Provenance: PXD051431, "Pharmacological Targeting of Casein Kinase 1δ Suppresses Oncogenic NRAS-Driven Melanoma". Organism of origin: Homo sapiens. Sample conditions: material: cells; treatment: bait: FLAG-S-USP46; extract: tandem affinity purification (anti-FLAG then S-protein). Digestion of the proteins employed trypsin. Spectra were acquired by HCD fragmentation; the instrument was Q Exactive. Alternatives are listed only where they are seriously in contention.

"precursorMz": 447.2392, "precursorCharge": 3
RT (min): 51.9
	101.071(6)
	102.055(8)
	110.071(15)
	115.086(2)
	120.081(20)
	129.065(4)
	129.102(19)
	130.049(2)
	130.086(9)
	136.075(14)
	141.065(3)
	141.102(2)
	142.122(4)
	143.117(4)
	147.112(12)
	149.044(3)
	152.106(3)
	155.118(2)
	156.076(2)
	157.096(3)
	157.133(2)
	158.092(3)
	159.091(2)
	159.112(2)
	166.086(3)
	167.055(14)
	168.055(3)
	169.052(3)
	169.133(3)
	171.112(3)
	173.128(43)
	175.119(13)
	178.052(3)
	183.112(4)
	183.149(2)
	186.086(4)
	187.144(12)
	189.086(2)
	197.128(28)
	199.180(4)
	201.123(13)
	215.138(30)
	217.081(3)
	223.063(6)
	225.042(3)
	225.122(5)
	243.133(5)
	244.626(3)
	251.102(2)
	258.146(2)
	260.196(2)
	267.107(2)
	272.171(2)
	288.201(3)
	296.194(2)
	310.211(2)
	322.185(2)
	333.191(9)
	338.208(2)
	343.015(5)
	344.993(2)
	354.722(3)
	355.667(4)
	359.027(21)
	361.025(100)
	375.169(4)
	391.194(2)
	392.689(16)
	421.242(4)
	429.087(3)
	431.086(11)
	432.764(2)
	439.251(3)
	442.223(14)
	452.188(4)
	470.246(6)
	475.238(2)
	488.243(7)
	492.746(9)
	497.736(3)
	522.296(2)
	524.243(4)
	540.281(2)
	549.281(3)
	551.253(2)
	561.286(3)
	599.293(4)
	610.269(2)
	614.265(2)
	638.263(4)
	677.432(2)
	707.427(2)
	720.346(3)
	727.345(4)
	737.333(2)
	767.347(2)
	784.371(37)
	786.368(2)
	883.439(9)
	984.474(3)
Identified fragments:
* 147.112 = y1 +K
* 333.191 = y2 +W
* 470.246 = y3 +H
* 599.293 = y4 +E
* 727.345 = y5 +Q
* 784.371 = y6 +G
* 392.689 = y6^2+
* 883.439 = y7 +V
* 442.223 = y7^2+
* 492.746 = y8^2+ +T
* 243.133 = b2 +EL
* 129.102 = y1-H2O
* 130.086 = y1-NH3
* 355.667 = y5-NH3^2+
* 767.347 = y6-NH3
* 540.281 = y9-H2O^2+
* 225.122 = b2-H2O
* 338.208 = b3-H2O
* 439.251 = b4-H2O
* 102.055 = a1
* 215.138 = a2
* 258.146 = TVG internal
* 452.188 = GQEH internal
* 101.071 = Imm-Q
* 110.071 = Imm-H
* 159.091 = Imm-W
Suggested sequence: ELLTVGQEHWK
ID confidence: firm, 99%
Other candidates: none
Modified residues: none | Formula: C61H94N16O18 | Calculated mass: 1338.6932 Da | Error: +1.9 ppm | Intensity explained: 34% | Cleavages seen: 9 of 10 | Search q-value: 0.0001 | Protein match: Sorting nexin-9 (SNX9, Q9Y5X1) | Order not fixed by the main ion series: E1-L2